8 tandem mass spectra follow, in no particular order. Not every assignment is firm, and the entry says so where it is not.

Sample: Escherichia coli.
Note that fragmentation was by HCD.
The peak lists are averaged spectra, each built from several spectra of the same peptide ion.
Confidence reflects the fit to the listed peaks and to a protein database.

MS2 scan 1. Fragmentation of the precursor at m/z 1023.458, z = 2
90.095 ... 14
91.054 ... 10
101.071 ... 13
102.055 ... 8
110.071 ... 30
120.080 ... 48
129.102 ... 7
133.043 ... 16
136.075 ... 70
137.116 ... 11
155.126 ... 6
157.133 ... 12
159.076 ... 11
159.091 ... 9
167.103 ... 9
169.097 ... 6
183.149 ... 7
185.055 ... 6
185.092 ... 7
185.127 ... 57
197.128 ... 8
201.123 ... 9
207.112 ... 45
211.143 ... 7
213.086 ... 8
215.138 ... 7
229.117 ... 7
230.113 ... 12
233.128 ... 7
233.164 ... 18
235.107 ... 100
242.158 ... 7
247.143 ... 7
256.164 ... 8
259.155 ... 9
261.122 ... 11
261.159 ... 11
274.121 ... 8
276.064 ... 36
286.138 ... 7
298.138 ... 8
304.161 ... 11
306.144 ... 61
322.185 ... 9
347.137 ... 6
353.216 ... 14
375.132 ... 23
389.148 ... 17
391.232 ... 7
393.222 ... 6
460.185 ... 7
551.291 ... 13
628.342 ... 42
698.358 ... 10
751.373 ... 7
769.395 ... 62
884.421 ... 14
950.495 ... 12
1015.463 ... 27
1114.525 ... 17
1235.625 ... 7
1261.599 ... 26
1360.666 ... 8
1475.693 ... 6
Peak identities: {"b2": 235.107, "b3": 306.144, "y1-NH3": 159.076, "a2": 207.112, "int(GTA)": 230.113, "int(AAL)": 256.164, "int(C(+57.02)DV)": 375.132, "int(LC(+57.02)D)": 389.148, "int(ALC(+57.02)D)": 460.185, "imm(H)": 110.071, "imm(F)": 120.080, "imm(C(cam))": 133.043, "imm(Y)": 136.075}
Proposed peptide: YAALC(+57.02)DVF(+0.98)VMDAFGTAHR(+0.98) (60%)

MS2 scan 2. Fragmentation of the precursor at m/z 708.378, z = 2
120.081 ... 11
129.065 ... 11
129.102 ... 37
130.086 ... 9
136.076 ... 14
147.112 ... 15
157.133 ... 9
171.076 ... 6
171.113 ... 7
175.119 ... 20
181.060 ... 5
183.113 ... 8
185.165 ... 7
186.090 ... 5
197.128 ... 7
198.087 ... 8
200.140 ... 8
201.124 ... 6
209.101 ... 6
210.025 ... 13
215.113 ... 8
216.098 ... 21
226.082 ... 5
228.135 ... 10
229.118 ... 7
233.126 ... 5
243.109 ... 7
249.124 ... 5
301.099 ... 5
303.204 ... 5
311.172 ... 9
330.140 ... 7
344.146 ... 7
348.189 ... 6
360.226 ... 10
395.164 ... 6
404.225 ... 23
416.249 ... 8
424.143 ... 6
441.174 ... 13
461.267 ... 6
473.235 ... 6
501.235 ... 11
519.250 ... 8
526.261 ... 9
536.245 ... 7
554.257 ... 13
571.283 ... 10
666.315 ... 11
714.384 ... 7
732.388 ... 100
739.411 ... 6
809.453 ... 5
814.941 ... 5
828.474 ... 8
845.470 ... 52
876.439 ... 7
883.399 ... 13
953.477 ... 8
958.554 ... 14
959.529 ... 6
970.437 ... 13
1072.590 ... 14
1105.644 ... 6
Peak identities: {"y3": 303.204, "y4": 360.226, "y5": 461.267, "y8": 732.388, "y9": 845.470, "y10": 958.554, "y11": 1072.590, "b2": 129.065, "b3": 216.098, "b6": 571.283, "y8-H2O": 714.384, "b3-H2O": 198.087, "b5-NH3": 441.174, "b6-NH3": 554.257, "int(NI-CO)": 200.140, "int(QN-CO)": 215.113, "int(NI)": 228.135, "int(QN)": 243.109, "int(SQN)": 330.140, "int(PSSTGA)": 501.235}
Proposed peptide: GASQNIIPSSTGAAK(+14.02) (99%)
Molecular formula: C59H102N18O22
Backbone bonds with an ion: 9 of 14
Protein: Glyceraldehyde-3-phosphate dehydrogenase A (gapA, P0A9B2)
Organism: Escherichia coli

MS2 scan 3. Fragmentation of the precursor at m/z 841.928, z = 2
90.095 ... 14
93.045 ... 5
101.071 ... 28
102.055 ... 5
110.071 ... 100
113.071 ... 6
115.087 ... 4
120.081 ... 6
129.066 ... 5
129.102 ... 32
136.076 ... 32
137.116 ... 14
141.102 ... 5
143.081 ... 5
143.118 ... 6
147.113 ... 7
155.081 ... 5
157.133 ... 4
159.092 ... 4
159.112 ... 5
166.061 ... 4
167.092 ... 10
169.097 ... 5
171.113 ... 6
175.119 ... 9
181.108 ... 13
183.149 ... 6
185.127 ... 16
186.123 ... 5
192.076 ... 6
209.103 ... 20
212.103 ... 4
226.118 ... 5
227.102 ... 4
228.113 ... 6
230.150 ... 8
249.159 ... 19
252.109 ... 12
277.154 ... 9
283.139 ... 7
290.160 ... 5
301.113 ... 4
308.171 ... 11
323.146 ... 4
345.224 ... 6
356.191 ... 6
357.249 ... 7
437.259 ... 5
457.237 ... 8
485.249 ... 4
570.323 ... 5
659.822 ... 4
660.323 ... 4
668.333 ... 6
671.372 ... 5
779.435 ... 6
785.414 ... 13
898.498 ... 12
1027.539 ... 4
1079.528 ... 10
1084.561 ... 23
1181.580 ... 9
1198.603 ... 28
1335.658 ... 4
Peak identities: {"y1": 185.127, "y3": 356.191, "y4": 457.237, "y5": 570.323, "y6": 671.372, "y7": 785.414, "y8": 898.498, "y9": 1027.539, "y10": 1084.561, "y11": 1198.603, "y12": 1335.658, "y12++": 668.333, "b2": 277.154, "b4": 485.249, "y11-NH3": 1181.580, "y12-NH3++": 659.822, "a2": 249.159, "int(AH-CO)": 181.108, "int(AH)": 209.103, "int(HN)": 252.109, "int(NGE)": 301.113, "int(AHN)": 323.146, "imm(E)": 102.055, "imm(H)": 110.071, "imm(Y)": 136.076, "y12-NH3++ isotope": 660.323}
Proposed peptide: YLAHNGEINTITGNR(+10.01) (99%)
Molecular formula: C65[13C]6H113N19[15N]4O24
Backbone bonds with an ion: 12 of 14
Protein: Glutamate synthase [NADPH] large chain (gltB, P09831)
Organism: Escherichia coli

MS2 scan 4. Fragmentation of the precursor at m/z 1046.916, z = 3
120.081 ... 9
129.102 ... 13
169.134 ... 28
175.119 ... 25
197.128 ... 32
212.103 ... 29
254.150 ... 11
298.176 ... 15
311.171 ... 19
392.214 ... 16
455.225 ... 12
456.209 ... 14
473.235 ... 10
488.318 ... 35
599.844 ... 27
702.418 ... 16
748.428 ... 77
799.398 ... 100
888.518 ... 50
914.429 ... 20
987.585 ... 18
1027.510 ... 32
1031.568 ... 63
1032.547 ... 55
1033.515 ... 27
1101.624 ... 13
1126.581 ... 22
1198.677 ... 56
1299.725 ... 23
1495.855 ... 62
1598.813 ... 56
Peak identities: {"y1": 175.119, "y4": 488.318, "y6": 702.418, "y8": 888.518, "y9": 987.585, "y10": 1101.624, "y11": 1198.677, "y11++": 599.844, "y12": 1299.725, "y14": 1495.855, "y14++": 748.428, "int(VP-CO)": 169.134, "int(VP)": 197.128, "int(PN)": 212.103, "int(VPT)": 298.176, "int(PNV)": 311.171, "imm(F)": 120.081}
Proposed peptide: VLPELNGKLTGM(+15.99)AFRVPTPNVSVVDLTVR (90%)
Molecular formula: C140H236N38O41S
Backbone bonds with an ion: 9 of 28
Protein: Glyceraldehyde-3-phosphate dehydrogenase A (gapA, P0A9B2)
Organism: Escherichia coli

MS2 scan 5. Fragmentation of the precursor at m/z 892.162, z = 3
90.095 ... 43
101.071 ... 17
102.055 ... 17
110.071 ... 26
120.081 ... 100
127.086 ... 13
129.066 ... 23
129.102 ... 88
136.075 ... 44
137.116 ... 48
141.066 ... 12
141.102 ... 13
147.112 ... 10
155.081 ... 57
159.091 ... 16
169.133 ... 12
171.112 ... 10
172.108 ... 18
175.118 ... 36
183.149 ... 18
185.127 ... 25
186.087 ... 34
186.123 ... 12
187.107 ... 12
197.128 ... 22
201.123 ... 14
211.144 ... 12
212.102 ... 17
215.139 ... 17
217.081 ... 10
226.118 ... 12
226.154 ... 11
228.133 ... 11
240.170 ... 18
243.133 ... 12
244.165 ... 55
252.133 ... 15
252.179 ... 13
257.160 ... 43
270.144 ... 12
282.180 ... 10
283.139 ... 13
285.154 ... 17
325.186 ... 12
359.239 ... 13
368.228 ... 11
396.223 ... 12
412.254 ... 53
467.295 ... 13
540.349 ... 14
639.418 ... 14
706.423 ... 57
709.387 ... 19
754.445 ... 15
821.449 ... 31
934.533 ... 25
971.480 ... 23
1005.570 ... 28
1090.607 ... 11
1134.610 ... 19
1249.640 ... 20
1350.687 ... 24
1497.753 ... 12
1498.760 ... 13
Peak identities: {"y1": 147.112, "y2": 244.165, "y4": 412.254, "y5": 540.349, "y6": 639.418, "y7": 754.445, "b2": 129.066, "b3": 228.133, "b4": 325.186, "y1-H2O": 129.102, "y2-H2O": 226.154, "a2": 101.071, "imm(E)": 102.055, "imm(F)": 120.081}
Proposed peptide: AGVPGIPPNSTLVF(+0.98)DVELLDVKPAPK (90%)
Molecular formula: C124H200N28O37
Backbone bonds with an ion: 9 of 25
Protein: FKBP-type peptidyl-prolyl cis-trans isomerase FkpA (fkpA, P45523)
Organism: Escherichia coli

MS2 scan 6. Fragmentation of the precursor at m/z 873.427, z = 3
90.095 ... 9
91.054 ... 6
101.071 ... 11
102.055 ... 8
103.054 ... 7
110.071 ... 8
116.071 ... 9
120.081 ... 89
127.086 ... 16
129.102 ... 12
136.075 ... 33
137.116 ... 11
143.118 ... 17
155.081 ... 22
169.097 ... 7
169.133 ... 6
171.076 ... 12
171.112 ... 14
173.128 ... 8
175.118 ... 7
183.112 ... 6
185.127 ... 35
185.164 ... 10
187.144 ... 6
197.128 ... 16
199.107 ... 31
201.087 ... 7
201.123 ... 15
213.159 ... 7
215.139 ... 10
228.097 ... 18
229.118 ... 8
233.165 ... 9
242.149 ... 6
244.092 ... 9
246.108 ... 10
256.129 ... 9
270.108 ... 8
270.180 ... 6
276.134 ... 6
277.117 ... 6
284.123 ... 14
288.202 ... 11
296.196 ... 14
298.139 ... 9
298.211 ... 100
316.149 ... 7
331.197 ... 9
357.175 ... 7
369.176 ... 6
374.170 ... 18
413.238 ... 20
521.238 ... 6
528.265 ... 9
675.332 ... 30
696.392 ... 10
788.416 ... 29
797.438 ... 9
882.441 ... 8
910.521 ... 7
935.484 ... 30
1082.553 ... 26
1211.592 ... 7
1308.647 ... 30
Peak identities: {"b3": 246.108, "b2-H2O": 171.076, "b3-H2O": 228.097, "imm(E)": 102.055, "imm(F)": 120.081}
Proposed peptide: STGIADTVLF(+15.99)GPEPEFFLFDDIR(+15.99) (60%)

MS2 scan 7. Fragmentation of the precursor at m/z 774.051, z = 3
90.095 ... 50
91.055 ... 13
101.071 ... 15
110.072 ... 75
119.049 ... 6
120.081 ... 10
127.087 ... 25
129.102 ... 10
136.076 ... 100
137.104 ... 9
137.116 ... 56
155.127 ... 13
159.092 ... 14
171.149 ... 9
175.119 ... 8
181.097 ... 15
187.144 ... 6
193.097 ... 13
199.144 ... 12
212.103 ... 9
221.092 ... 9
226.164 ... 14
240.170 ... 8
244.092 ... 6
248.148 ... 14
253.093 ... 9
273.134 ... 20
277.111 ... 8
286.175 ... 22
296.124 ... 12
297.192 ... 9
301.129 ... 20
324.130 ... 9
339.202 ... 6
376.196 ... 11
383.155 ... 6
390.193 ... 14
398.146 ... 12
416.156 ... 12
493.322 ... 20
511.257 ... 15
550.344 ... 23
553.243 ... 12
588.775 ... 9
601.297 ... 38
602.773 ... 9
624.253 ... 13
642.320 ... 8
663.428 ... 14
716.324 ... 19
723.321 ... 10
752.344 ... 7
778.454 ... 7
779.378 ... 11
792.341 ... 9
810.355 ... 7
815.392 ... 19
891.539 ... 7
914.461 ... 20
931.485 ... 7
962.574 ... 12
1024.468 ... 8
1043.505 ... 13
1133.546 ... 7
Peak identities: {"b2": 301.129, "b3": 416.156, "b4++": 277.111, "b5": 624.253, "b6": 723.321, "b7": 810.355, "y1-H2O": 129.102, "b3-H2O": 398.146, "b7-H2O": 792.341, "a2": 273.134, "int(GPG)": 212.103, "int(DHA)": 324.130, "int(PGLA)": 339.202, "imm(H)": 110.072, "imm(Y)": 136.076}
Proposed peptide: HYDHAVSPM(+57.02)DVALD(+57.02)IGPGLAK (40%); HYDHAVSPM(+57.02)D(+57.02)VALDIGPGLAK (35%); HYDHAVSPMD(+57.02)VALD(+57.02)IGPGLAK (5%)
Protein: Threonine--tRNA ligase (thrS, P0A8M3)
Organism: Escherichia coli

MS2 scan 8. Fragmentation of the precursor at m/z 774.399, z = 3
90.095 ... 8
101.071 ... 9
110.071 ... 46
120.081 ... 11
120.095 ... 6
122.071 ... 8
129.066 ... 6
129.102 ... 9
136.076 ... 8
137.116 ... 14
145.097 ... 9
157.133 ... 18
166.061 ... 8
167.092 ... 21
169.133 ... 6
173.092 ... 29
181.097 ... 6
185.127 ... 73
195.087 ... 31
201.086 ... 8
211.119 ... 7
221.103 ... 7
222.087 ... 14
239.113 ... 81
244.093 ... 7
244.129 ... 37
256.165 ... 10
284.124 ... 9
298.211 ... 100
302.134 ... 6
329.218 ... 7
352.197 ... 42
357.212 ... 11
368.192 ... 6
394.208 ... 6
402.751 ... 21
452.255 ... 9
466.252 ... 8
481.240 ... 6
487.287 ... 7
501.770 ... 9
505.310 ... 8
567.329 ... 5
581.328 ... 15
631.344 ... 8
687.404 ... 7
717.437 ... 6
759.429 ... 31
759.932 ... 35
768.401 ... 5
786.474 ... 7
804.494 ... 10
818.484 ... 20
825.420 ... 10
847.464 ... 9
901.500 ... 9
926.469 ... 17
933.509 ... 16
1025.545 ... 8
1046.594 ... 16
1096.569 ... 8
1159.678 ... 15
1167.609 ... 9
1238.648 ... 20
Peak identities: {"b2": 239.113, "b3": 352.197, "b2-H2O": 221.103, "a2": 211.119, "precursor-H2O+++": 768.401, "imm(H)": 110.071, "imm(F)": 120.081}
Proposed peptide: THLVSPAM(+57.02)AAAAAVTGHFADIR(+57.02) (35%); THLVSPAMAAAAAVTGH(+57.02)FADIR(+57.02) (20%)